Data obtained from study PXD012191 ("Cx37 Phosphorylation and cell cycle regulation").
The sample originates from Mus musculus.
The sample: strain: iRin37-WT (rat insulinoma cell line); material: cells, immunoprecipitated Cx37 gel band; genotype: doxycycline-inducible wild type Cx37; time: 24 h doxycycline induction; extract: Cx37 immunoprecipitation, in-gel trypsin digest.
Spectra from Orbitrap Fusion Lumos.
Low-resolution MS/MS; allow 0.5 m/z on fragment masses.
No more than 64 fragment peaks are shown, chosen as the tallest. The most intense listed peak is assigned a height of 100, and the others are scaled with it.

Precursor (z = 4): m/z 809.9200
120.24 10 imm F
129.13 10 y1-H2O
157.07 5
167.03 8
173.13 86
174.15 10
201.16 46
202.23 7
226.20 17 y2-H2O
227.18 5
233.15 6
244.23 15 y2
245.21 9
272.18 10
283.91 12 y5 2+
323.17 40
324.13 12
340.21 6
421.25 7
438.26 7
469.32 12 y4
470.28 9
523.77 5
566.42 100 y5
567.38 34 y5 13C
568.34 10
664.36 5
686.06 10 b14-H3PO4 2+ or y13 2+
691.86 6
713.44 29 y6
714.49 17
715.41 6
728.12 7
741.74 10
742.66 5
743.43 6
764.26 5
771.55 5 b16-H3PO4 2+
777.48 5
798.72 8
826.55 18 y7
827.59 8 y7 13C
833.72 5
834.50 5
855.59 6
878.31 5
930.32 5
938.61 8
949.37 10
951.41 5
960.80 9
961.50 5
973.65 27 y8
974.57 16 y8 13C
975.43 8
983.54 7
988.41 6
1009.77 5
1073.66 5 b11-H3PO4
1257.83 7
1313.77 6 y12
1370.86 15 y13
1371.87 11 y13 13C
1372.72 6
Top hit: [Acetyl]-IPKPST[Phospho]PPGSSCPPGNILGGPSVFIFPPKPK picked at isotope +1 (toss-up) or [Acetyl]-IPKPS[Phospho]TPPGSSCPPGNILGGPSVFIFPPKPK picked at isotope +1 (long shot) or IPK[Acetyl]PS[Phospho]TPPGSSCPPGNILGGPSVFIFPPKPK picked at isotope +1 (long shot)
The site of the modification is ambiguous.
From protein: Ig gamma-3 chain C region (P03987); Species: Mus musculus; Observed mass: 3235.651 Da (M+1 peak)